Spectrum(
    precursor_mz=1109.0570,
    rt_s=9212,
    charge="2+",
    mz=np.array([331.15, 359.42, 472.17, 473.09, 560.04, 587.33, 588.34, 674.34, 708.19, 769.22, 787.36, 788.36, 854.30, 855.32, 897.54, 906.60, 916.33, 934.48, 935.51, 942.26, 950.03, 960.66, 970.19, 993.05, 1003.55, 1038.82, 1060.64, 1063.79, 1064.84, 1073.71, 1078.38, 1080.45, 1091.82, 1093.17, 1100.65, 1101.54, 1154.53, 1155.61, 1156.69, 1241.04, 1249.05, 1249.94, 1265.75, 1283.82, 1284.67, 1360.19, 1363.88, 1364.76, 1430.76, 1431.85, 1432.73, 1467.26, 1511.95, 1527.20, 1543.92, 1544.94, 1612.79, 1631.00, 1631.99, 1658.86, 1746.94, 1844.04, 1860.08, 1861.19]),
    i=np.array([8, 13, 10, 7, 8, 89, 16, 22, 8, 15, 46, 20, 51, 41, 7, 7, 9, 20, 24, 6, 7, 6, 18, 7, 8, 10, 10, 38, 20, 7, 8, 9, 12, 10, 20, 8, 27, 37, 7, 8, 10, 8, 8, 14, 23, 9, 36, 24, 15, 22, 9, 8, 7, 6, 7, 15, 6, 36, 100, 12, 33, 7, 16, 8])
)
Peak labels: y5 (560.04), y7 +FF (854.30), y10 +GQD (1154.53), y11 +E (1283.82), y12 +F (1430.76), y13 +L (1543.92), y14 +S (1631.00), b1 +[TMT6plex]-E (359.42), b3 +ID (587.33), b4 +S (674.34), b5 +L (787.36), b6 +F (934.48), b7 +E (1063.79), b10 +GQD (1363.88), y9-NH3 (1080.45), y14-H2O (1612.79), b5-H2O (769.22), b6-H2O (916.33), a1 (331.15), a6 (906.60), b2 or y4-NH3 (472.17), b3 isotope (588.34), b5 isotope (788.36), b7 isotope (1064.84), b10 isotope (1364.76)
Top hit: [TMT6plex]-EIDSLFEGQDFFANVTR
Estimated confidence: 0.99
Modified residues: a TMT 6/10/11-plex tag on the N-terminus
Formula: C97[13C]4H150N23[15N]O32
Calculated mass: 2216.0953 Da
Error: +1.9 ppm
Matched intensity: 49%
Neutral mass: 2216.099 Da

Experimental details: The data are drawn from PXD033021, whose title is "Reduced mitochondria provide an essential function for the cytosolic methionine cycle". The biological material was derived from Paratrimastix pyriformis. Experimental condition: material: cells; tmt channels: differential centrifugation subcellular fractions (LOPIT). Digestion of the proteins employed trypsin. MS instrument: Orbitrap Fusion | fragmentation: CID. Fragment m/z values are accurate only to about 0.5.